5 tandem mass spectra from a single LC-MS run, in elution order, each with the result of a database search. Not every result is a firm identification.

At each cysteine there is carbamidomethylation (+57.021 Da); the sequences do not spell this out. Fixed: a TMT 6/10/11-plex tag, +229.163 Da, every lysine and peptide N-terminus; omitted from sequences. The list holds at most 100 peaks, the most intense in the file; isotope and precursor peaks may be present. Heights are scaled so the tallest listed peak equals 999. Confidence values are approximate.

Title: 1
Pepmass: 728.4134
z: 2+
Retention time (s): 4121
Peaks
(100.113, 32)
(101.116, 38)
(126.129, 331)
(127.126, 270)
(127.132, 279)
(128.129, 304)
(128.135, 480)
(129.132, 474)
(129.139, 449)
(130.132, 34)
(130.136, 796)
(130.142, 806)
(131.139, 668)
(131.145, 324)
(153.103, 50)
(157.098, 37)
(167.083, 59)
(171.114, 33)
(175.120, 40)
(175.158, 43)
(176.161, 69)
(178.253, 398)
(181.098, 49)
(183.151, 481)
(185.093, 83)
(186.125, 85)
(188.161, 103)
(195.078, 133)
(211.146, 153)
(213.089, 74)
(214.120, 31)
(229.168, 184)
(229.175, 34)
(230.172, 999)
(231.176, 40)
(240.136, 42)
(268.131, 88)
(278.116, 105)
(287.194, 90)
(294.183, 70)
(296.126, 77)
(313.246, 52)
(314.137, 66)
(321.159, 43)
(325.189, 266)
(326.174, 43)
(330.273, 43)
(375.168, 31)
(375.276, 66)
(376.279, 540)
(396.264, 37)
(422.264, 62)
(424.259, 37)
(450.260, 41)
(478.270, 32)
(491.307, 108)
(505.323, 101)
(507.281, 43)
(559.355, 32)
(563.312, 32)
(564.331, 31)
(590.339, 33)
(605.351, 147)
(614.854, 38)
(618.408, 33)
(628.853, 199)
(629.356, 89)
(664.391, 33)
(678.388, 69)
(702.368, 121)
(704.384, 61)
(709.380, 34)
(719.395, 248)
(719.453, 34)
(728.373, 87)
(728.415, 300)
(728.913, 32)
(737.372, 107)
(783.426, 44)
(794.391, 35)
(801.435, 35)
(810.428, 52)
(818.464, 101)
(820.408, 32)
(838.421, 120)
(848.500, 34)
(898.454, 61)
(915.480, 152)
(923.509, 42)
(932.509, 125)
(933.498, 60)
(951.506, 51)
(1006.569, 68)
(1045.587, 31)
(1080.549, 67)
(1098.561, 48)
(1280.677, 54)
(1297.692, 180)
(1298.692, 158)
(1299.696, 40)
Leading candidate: GYGTETIEK (high, 99%)
Calculated mass: 1454.8023 Da; Precursor mass error: +6.9 ppm; Termini: one end was not made by the enzyme
Peaks accounted for:
230.172 → intact tag
130.142 → tag reporter
130.136 → tag reporter
131.139 → tag reporter
376.279 → y1
128.135 → tag reporter
129.132 → tag reporter
129.139 → tag reporter
126.129 → tag reporter
131.145 → tag reporter
128.129 → tag reporter
728.415 → p^2
127.132 → tag reporter
127.126 → tag reporter
838.421 → b6
737.372 → b5
505.323 → y2
287.194 → b1
1006.569 → y7
1080.549 → b8
422.264 → a2
933.498 → b7-H2O
810.428 → a6
951.506 → b7
507.281 → b3
923.509 → a7
450.260 → b2
231.176 → intact tag iso1
719.453 → y4
848.500 → y5
130.132 → tag reporter
709.380 → a5
618.408 → y3
820.408 → b6-H2O
728.913 → p^2 iso1

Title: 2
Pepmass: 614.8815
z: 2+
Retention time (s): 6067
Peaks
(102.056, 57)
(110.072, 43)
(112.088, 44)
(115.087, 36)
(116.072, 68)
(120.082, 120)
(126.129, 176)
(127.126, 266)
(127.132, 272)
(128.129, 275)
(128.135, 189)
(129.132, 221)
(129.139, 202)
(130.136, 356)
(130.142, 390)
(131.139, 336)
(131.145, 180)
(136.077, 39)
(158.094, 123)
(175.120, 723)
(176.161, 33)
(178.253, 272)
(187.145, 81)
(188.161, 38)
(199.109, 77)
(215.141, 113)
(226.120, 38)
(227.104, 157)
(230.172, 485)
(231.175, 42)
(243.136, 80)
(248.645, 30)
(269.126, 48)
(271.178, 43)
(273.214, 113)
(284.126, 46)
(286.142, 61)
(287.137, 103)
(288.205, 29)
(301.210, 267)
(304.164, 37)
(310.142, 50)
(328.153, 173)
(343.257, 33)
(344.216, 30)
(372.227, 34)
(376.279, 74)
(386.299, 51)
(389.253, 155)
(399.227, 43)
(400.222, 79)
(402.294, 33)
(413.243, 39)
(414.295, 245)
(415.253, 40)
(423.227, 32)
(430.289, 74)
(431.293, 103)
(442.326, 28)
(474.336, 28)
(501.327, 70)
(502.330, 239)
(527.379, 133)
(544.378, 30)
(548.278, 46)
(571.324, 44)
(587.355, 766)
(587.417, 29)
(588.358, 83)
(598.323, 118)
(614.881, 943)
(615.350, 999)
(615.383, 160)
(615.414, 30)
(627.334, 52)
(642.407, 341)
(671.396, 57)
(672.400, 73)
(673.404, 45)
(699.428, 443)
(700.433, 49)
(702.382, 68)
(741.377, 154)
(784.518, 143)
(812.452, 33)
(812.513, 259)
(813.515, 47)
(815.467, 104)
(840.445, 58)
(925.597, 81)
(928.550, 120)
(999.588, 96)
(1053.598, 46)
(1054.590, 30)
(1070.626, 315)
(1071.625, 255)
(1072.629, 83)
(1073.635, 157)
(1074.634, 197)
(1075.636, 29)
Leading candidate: ALIDGILER (high, 99%)
Calculated mass: 1227.7390 Da; Precursor mass error: +7.7 ppm; Termini: one end was not made by the enzyme
Peaks accounted for:
614.881 → p^2
587.355 → y5
175.120 → y1
230.172 → intact tag
699.428 → b5
130.142 → tag reporter
130.136 → tag reporter
642.407 → b4
131.139 → tag reporter
128.129 → tag reporter
127.132 → tag reporter
301.210 → b1
127.126 → tag reporter
812.513 → b6
414.295 → b2
129.132 → tag reporter
129.139 → tag reporter
128.135 → tag reporter
131.145 → tag reporter
126.129 → tag reporter
615.383 → p^2 iso1
784.518 → a6
527.379 → b3
158.094 → y1-NH3
928.550 → y8
215.141 → LE-CO internal
273.214 → a1
815.467 → y7
287.137 → y2-NH3
588.358 → y5 iso1
925.597 → b7
243.136 → LE internal
400.222 → y3-NH3
702.382 → y6
286.142 → IDG internal
102.056 → E immonium
386.299 → a2
700.433 → b5 iso1
813.515 → b6 iso1
112.088 → R-NH3 immonium
399.227 → LIDG internal
231.175 → intact tag iso1
413.243 → GILE internal
304.164 → y2

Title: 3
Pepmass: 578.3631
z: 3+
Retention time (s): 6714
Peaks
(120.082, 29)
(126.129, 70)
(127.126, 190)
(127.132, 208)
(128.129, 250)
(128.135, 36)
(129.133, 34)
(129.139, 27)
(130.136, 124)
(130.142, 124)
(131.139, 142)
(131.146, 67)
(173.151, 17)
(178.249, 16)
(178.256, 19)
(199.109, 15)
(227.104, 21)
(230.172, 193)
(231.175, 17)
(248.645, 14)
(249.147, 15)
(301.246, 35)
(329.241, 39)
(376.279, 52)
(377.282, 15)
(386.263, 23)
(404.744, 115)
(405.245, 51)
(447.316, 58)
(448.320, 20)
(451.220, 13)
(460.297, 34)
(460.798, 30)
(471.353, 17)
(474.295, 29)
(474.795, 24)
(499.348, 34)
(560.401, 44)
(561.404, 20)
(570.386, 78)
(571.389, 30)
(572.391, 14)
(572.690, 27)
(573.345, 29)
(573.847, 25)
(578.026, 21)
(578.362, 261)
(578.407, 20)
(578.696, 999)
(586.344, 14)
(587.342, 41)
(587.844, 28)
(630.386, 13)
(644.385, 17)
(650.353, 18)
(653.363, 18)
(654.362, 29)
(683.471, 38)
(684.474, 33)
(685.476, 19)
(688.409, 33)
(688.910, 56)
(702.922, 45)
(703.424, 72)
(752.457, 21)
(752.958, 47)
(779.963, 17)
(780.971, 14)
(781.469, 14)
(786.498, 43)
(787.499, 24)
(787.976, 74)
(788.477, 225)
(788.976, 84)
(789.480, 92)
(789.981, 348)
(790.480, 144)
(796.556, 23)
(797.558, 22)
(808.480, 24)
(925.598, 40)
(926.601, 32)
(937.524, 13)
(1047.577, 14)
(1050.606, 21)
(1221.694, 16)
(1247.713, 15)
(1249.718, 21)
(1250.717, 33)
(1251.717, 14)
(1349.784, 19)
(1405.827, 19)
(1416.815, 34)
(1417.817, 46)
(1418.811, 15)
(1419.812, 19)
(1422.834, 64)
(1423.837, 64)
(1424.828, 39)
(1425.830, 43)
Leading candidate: VGLAILEPEIAK with a sodium ion in place of a proton (+21.982 Da); the site is not settled (fairly high, 90%)
Peaks accounted for:
578.362 → p^3
128.129 → tag reporter
127.132 → tag reporter
230.172 → intact tag
127.126 → tag reporter
131.139 → tag reporter
130.142 → tag reporter
130.136 → tag reporter
404.744 → y5^2
570.386 → b4
703.424 → y11^2 iso1
126.129 → tag reporter
131.146 → tag reporter
447.316 → y2
376.279 → y1
405.245 → y5^2 iso1
702.922 → y11^2
560.401 → y3
925.598 → b7
329.241 → b1
683.471 → b5
128.135 → tag reporter
301.246 → a1
499.348 → b3
129.133 → tag reporter
684.474 → b5 iso1
926.601 → b7 iso1
571.389 → b4 iso1
573.345 → y8-H2O^2
572.690 → p-NH3^3
129.139 → tag reporter
573.847 → y8-H2O^2 iso1
808.480 → y5
386.263 → b2
796.556 → b6
797.558 → b6 iso1
1050.606 → y7
448.320 → y2 iso1
561.404 → y3 iso1
685.476 → b5 iso2
231.175 → intact tag iso1
471.353 → a3
377.282 → y1 iso1
572.391 → b4 iso2
937.524 → y6

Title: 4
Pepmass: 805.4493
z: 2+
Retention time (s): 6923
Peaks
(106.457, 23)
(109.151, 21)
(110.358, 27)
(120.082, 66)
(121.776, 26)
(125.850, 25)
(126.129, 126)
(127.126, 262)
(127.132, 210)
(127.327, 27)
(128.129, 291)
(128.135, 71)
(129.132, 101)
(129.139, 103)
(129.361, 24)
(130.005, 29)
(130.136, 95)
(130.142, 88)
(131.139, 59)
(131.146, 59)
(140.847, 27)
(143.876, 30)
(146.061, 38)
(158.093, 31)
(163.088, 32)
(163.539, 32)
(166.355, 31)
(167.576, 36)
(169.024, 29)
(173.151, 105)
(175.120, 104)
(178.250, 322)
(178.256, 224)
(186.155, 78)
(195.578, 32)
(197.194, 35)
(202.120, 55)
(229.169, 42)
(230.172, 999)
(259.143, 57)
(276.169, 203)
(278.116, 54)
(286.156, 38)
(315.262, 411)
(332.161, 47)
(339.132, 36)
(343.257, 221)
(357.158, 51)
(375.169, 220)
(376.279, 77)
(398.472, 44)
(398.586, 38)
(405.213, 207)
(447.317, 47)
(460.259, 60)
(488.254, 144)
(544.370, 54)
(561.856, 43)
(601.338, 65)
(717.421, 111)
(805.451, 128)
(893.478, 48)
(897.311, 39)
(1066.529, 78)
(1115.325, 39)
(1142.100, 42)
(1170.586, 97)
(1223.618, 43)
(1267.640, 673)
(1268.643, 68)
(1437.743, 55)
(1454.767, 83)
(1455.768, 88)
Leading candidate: IPSW[Trp->Kynurenin]IIFDETR (fairly high, 90%)
Calculated mass: 1608.8714 Da; Precursor mass error: +7.8 ppm
Peaks accounted for:
230.172 → intact tag
1267.640 → y10
315.262 → a1
128.129 → tag reporter
127.126 → tag reporter
343.257 → b1
375.169 → PSW[Trp->Kynurenin] internal
127.132 → tag reporter
405.213 → y3
276.169 → y2
488.254 → PSW[Trp->Kynurenin]I internal
805.451 → p^2
126.129 → tag reporter
717.421 → b4
175.120 → y1
129.139 → tag reporter
129.132 → tag reporter
1170.586 → y9
130.136 → tag reporter
130.142 → tag reporter
1066.529 → y8-NH3
128.135 → tag reporter
1268.643 → y10 iso1
120.082 → F immonium
601.338 → PSW[Trp->Kynurenin]II internal
131.139 → tag reporter
131.146 → tag reporter
259.143 → y2-NH3
357.158 → PSW[Trp->Kynurenin]-H2O internal
893.478 → y7
158.093 → y1-NH3

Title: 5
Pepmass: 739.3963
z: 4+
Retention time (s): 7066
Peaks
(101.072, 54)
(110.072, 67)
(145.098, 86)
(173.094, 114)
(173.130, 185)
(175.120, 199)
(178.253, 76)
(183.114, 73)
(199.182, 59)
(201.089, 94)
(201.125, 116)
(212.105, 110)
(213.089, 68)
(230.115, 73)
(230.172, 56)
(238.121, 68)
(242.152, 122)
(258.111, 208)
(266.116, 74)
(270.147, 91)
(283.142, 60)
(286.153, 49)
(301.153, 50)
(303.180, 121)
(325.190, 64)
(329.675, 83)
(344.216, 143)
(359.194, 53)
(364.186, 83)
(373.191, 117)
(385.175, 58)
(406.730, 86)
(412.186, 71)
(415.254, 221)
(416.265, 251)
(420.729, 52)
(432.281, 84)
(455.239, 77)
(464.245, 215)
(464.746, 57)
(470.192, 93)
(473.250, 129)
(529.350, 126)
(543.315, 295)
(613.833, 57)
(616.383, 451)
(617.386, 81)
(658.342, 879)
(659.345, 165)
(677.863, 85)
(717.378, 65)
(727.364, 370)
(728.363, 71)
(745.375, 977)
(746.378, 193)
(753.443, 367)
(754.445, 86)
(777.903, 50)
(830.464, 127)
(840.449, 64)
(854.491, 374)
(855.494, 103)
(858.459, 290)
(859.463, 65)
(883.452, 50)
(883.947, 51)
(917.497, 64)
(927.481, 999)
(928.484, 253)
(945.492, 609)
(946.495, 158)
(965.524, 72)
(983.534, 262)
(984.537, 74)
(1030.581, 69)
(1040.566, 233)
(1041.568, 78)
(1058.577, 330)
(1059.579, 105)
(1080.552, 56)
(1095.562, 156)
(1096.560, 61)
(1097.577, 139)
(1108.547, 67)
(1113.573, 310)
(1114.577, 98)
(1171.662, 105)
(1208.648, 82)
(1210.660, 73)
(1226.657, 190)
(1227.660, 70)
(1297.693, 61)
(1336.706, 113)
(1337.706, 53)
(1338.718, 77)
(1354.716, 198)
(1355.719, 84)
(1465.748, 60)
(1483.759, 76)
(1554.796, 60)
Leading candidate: unknown

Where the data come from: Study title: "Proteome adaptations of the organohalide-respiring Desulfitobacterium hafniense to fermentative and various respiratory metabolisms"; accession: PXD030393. The sample comes from Desulfitobacterium hafniense DCB-2. The sample: strain: DCB-2; material: cells; extract: OFF-Gel peptide fraction; fraction: 02. Protein digestion was performed with trypsin. Instrument: Orbitrap Fusion Lumos; fragmentation: HCD.